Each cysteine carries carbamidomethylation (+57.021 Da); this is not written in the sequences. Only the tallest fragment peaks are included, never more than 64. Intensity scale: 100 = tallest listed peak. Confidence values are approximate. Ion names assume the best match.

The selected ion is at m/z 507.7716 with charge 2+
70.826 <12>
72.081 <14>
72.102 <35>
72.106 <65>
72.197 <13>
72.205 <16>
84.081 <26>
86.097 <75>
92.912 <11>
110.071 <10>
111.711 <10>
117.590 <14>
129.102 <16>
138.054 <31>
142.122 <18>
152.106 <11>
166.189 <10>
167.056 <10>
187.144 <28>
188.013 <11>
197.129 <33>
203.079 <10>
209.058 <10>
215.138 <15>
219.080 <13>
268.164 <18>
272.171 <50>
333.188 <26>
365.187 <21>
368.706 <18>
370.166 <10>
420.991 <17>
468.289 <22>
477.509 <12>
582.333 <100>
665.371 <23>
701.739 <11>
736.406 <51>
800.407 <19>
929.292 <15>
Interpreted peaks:
582.333 → y6
86.097 → immonium L/I
736.406 → y8-CH4SO
272.171 → y2
197.129 → b2-H2O
187.144 → a2
333.188 → y7-CH4SO 2+
665.371 → y7-CH4SO
468.289 → y4
365.187 → y7 2+
800.407 → y8
268.164 → b3-H2O
215.138 → b2
72.081 → immonium V
219.080 → internal AM[Oxidation]
First choice: LTAM[Oxidation]GGPVPR [secure, 99%]
Molecular formula: C43H75N13O13S
Error: -4.1 ppm
Intensity explained: 55%
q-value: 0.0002
Protein match: Pyruvate dehydrogenase E1 component (pdhA, A0A0K2GIK6)
Order not fixed by the main ion series: L1-T2, P7-V8, P9-R10

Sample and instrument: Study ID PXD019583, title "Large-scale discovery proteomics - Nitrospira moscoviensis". The material is from Nitrospira moscoviensis. Conditions of this sample: run type: fraction series; strain: M-1; genome: NZ_CP011801.1; material: cells; medium: NOB mineral salts medium with nitrite; setting: membrane bioreactor, steady state; extract: soluble protein fraction, high pH reversed-phase fractionated; fraction: high pH fraction 5. Digestion protease: trypsin. Instrument: Q Exactive.